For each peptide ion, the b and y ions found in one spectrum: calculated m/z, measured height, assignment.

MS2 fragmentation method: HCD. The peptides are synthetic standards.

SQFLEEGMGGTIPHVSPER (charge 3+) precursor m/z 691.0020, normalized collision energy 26
BEGIN PEAKS
175.119 50 "y1"
216.098 970 "b2"
362.690 30 "y6^2"
363.166 530 "b3"
401.214 100 "y3"
411.217 270 "y7^2"
467.759 40 "y8^2"
476.250 140 "b4"
488.246 260 "y4"
546.793 80 "y10^2"
575.304 340 "y11^2"
587.315 80 "y5"
605.293 90 "b5"
640.824 170 "y12^2"
669.335 710 "y13^2"
724.374 60 "y6"
733.856 650 "y14^2"
791.357 40 "b7"
798.378 950 "y15^2"
821.426 810 "y7"
854.920 660 "y16^2"
922.398 40 "b8"
928.454 1000 "y17^2"
934.510 60 "y8"
1092.580 40 "y10"
1149.601 120 "y11"
1337.663 30 "y13"
END PEAKS

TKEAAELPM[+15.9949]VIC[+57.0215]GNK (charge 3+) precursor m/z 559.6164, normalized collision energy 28
BEGIN PEAKS
147.113 20 "y1"
230.150 40 "b2"
315.658 20 "b6^2"
318.177 30 "y3"
359.193 20 "b3"
372.200 20 "b7^2"
420.727 30 "b8^2"
430.230 20 "b4"
467.728 1000 "y8^2"
478.208 120 "y4"
494.244 50 "b9^2"
501.267 30 "b5"
524.270 60 "y9^2"
543.779 20 "b10^2"
591.292 160 "y5"
630.309 210 "b6"
690.360 170 "y6"
743.393 280 "b7"
837.396 80 "y7"
934.448 200 "y8"
987.482 30 "b9"
1086.550 20 "b10"
END PEAKS

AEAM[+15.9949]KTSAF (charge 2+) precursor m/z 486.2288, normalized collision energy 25
BEGIN PEAKS
166.086 440 "y1"
201.087 630 "b2"
237.123 140 "y2"
272.124 100 "b3"
324.155 20 "y3"
350.670 30 "y6^2"
368.171 10 "b7^2"
386.189 470 "y7^2"
403.689 50 "b8^2"
419.159 60 "b4"
425.203 20 "y4"
450.710 60 "y8^2"
547.254 10 "b5"
553.298 180 "y5"
648.302 30 "b6"
700.333 220 "y6"
735.334 140 "b7"
771.371 1000 "y7"
806.371 260 "b8"
900.413 30 "y8"
END PEAKS

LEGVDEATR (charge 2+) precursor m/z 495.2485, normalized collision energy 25
BEGIN PEAKS
175.119 10 "y1"
243.134 460 "b2"
276.167 20 "y2"
300.155 100 "b3"
347.204 50 "y3"
399.224 30 "b4"
438.707 30 "y8^2"
476.246 70 "y4"
591.273 300 "y5"
690.342 50 "y6"
747.363 1000 "y7"
876.406 160 "y8"
END PEAKS

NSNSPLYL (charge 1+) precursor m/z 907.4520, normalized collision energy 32
BEGIN PEAKS
202.082 570 "b2"
295.165 870 "y2"
316.125 180 "b3"
403.157 510 "b4"
408.249 60 "y3"
500.210 80 "b5"
505.302 1000 "y4"
592.334 120 "y5"
613.294 150 "b6"
776.357 100 "b7"
END PEAKS

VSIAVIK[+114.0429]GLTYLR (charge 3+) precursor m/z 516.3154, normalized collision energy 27
BEGIN PEAKS
175.119 110 "y1"
187.108 390 "b2"
276.661 40 "y4^2"
288.203 90 "y2"
300.192 60 "b3"
333.203 10 "y5^2"
371.229 370 "b4"
451.266 260 "y3"
470.297 130 "b5"
482.782 540 "y7^2"
539.324 760 "y8^2"
552.314 630 "y4"
583.381 50 "b6"
588.859 450 "y9^2"
624.377 590 "y10^2"
665.398 150 "y5"
680.919 340 "y11^2"
722.420 1000 "y6"
724.435 370 "y12^2"
882.541 20 "b8"
964.557 290 "y7"
1077.641 170 "y8"
1176.710 50 "y9"
1247.747 30 "y10"
END PEAKS

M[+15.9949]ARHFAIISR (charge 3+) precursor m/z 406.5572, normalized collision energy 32
BEGIN PEAKS
175.119 440 "y1"
244.663 20 "y4^2"
256.624 240 "b4^2"
262.151 350 "y2"
330.158 250 "b5^2"
365.676 160 "b6^2"
375.181 250 "b3"
375.235 920 "y3"
422.245 30 "y7^2"
488.319 1000 "y4"
500.296 70 "y8^2"
512.240 870 "b4"
535.815 110 "y9^2"
559.356 790 "y5"
659.308 50 "b5"
706.425 150 "y6"
730.345 110 "b6"
843.484 40 "y7"
END PEAKS

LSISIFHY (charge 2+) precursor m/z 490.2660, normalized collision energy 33
BEGIN PEAKS
182.081 40 "y1"
201.123 430 "b2"
314.207 20 "b3"
319.140 1000 "y2"
390.208 10 "y6^2"
401.239 40 "b4"
466.208 440 "y3"
579.293 170 "y4"
666.325 760 "y5"
779.409 400 "y6"
866.441 490 "y7"
END PEAKS

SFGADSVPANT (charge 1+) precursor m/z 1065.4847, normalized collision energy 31
BEGIN PEAKS
234.108 200 "y2"
235.108 70 "b2"
292.129 80 "b3"
305.146 40 "y3"
363.166 70 "b4"
402.198 1000 "y4"
478.193 100 "b5"
565.225 60 "b6"
664.294 40 "b7"
END PEAKS

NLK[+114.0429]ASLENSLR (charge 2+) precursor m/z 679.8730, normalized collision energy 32
BEGIN PEAKS
175.119 100 "y1"
228.134 60 "b2"
375.235 30 "y3"
470.272 300 "b3"
489.278 110 "y4"
541.309 70 "b4"
566.309 260 "y9^2"
618.321 110 "y5"
622.852 190 "y10^2"
628.341 50 "b5"
731.405 120 "y6"
818.437 550 "y7"
889.474 1000 "y8"
1131.612 360 "y9"
END PEAKS